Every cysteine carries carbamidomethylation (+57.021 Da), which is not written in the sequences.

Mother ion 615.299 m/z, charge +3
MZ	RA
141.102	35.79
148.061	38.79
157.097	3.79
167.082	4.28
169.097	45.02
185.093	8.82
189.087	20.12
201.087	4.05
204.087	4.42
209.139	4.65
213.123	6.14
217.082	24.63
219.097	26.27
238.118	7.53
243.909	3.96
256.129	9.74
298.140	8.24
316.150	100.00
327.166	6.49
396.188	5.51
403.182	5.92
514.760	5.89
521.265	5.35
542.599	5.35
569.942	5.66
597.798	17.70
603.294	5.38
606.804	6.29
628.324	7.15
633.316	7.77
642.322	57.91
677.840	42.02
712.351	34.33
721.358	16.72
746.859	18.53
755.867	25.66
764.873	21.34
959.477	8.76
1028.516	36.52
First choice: SEEGKQRAAAPSAASSPAE [0.99]
Modified residues: none | Molecular formula: C74H122N24O31 | Intensity explained: 88% | Bonds covered: 9 of 18 | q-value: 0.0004 | From protein: Golgb1 protein (Golgb1, B2RWW2) | Position in protein: 2837-2855 | Taxon: Mus musculus | Precursor neutral mass: 1842.875 Da
Peak annotations:
- int. AP-CO, 141.102
- y1, 148.061
- int. PS-CO, 157.097
- int. PS-H2O, 167.082
- int. AP, 169.097
- int. PS, 185.093
- a2, 189.087
- y2-H2O, 201.087
- b2, 217.082
- y2, 219.097
- int. APS-H2O, 238.118
- int. APS, 256.129
- y3-H2O, 298.140
- y3, 316.150
- int. AAPS, 327.166
- y4, 403.182
- b10++, 514.760
- b12-H2O++, 597.798
- b12++, 606.804
- b13-H2O++, 633.316
- b13++, 642.322
- b14++, 677.840
- b15-H2O++, 712.351
- b15++, 721.358
- b16-H2O++, 755.867
- b16++, 764.873
- b10, 1028.516

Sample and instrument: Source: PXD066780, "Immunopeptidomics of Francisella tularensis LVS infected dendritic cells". MHC-II (I-Ab) complexes were immunoprecipitated with Y-3P antibody, acid-eluted and cleaned by SCX and C18 solid-phase extraction. Bacterial pellets were lysed in SDC and digested with Lys-C/trypsin. Nano-LC C18 reversed phase with positive-mode HCD DDA on a Q Exactive. The spectra come from peptides that were not subjected to protease digestion. Spectra were acquired on Q Exactive.